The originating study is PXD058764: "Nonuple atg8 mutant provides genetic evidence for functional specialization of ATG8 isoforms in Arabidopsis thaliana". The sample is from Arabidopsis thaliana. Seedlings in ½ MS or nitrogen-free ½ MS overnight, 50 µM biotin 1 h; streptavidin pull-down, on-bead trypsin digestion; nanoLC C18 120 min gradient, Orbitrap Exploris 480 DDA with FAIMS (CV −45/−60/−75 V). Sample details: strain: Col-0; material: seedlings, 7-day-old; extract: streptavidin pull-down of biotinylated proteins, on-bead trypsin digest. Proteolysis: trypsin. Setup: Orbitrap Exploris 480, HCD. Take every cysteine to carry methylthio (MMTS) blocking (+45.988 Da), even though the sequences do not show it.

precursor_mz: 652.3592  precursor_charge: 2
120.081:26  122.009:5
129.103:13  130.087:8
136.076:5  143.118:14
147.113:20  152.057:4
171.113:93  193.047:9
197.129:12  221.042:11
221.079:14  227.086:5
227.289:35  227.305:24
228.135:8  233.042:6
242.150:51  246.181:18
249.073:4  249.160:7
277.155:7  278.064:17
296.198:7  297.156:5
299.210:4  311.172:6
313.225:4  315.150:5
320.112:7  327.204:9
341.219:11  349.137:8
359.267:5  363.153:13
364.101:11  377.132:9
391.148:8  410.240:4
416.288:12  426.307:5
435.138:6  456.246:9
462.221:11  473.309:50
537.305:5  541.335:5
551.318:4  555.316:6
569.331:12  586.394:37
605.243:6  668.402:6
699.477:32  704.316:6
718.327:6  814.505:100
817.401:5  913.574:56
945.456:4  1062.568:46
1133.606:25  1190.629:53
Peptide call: LGACVDLLGGLVK [near certain, 99%]
Elemental formula: C57H102N14O16S2
Error: -0.1 ppm
Share of listed intensity explained: 76%
Backbone bonds with an ion: 12 of 12
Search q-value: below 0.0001
Measured neutral mass: 1302.704 Da
Peak identities: 814.505 = y8+; 171.113 = b2+; 913.574 = y9+; 1190.629 = y12+; 242.150 = b3+; 473.309 = y5+; 1062.568 = y10+; 586.394 = y6+; 699.477 = y7+; 1133.606 = y11+; 147.113 = y1+; 246.181 = y2+; 278.064 = int GAC; 143.118 = a2+; 221.079 = int CV-CO; 363.153 = a4+; 129.103 = y1-H2O+; 416.288 = y4+; 341.219 = int LLGG; 221.042 = int AC; 364.101 = int CVD; 377.132 = int GACV; 193.047 = int AC-CO; 327.204 = int GGLV; 228.135 = int LGG; 130.087 = y1-NH3+; 391.148 = b4+; 320.112 = int ACV; 605.243 = b6+; 435.138 = int ACVD; 718.327 = b7+; 359.267 = y3+; 249.073 = int CV; 945.456 = b10+